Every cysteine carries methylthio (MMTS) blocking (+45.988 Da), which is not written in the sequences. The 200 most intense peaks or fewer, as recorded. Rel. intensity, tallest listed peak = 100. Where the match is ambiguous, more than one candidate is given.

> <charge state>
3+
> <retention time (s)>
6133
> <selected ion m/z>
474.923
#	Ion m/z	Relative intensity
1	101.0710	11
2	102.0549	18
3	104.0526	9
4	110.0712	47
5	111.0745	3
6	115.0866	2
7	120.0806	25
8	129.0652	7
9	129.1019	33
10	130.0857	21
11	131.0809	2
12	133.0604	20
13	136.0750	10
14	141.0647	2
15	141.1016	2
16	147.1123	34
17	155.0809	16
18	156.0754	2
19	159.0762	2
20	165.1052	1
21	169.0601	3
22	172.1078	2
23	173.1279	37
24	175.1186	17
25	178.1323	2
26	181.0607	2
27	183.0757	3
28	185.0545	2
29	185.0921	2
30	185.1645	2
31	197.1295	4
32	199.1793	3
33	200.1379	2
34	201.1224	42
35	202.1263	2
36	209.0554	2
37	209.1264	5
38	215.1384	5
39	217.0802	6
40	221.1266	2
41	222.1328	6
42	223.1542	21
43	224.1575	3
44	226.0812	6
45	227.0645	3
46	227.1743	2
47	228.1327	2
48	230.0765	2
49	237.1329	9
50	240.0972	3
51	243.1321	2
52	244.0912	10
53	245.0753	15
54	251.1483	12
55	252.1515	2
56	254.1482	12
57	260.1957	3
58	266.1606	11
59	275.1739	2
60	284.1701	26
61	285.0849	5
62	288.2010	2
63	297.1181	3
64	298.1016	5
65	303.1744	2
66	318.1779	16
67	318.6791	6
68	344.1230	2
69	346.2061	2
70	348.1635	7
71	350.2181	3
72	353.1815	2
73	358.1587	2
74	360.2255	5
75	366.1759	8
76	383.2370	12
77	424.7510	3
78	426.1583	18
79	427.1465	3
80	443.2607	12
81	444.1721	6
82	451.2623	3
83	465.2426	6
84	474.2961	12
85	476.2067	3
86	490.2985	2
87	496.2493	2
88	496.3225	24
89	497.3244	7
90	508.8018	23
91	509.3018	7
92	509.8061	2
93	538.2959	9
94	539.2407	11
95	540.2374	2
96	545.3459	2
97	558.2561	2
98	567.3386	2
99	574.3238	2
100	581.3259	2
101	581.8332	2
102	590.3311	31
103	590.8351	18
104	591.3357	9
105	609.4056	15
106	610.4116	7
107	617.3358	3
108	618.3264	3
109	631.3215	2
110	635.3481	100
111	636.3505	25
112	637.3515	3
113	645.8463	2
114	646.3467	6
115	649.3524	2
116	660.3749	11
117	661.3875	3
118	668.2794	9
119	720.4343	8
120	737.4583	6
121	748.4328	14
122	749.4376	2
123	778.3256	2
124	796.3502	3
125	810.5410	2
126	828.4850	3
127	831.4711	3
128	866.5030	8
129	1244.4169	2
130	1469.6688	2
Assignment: QADEIEQILVHK (75%); else QDAEIEQILVHK (25%)
Observed mass: 1421.747 Da
Annotated peaks under the best match:
110.0712 immonium H
147.1123 y1
129.1019 y1-H2O
284.1701 y2
496.3225 y4
130.0857 y1-NH3
102.0549 immonium E
426.1583 b4-H2O
609.4056 y5
383.2370 y3
101.0710 a1
539.2407 b5-H2O
266.1606 y2-H2O
668.2794 b6-H2O
720.4343 y6-NH3
866.5030 y7
497.3244 y4 isotope
610.4116 y5 isotope
444.1721 b4
737.4583 y6
298.1016 b3-NH3
111.0745 immonium H isotope
427.1465 b4-NH3
183.0757 b2-NH3
424.7510 y7-H2O(2+)
297.1181 b3-H2O
796.3502 b7-H2O
350.2181 internal LVH
358.1587 internal DEI
172.1078 a2
490.2985 y8(2+)

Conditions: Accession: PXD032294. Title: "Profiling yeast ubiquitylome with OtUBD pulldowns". Species: Saccharomyces cerevisiae. Experimental condition: material: whole cell lysate, affinity pulldown eluate; medium: YPD; time: mid-exponential phase. The protein sample was treated with trypsin for digestion. The instrument used was Q Exactive.